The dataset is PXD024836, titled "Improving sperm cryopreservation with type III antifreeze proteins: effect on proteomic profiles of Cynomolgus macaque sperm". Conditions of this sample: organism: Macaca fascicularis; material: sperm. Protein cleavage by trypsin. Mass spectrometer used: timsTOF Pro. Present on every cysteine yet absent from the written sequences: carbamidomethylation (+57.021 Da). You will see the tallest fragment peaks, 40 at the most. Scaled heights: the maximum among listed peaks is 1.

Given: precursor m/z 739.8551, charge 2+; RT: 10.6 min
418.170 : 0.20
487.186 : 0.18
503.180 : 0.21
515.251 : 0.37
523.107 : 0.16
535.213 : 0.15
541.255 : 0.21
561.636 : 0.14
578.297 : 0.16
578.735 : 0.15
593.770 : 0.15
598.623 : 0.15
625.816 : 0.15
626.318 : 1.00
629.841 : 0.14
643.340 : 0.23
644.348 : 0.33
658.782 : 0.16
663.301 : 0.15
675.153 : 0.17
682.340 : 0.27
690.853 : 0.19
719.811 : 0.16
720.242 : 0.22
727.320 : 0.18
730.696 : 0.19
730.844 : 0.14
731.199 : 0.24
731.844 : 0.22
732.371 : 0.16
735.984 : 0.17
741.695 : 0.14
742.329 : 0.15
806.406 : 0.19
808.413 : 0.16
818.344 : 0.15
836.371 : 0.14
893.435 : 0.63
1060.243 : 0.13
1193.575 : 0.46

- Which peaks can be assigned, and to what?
  515.251 [y4], 643.340 [y5 +K], 806.406 [y6 +Y], 893.435 [y7 +S], 1193.575 [y10 +SNV], 682.340 [y12^2 +GI], 836.371 [b8], 626.318 [y5-NH3], 730.844 [prec-H2O^2]

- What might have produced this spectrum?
  DGISNVSYKPNER (very high, 99%)

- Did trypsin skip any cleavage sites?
  It has none.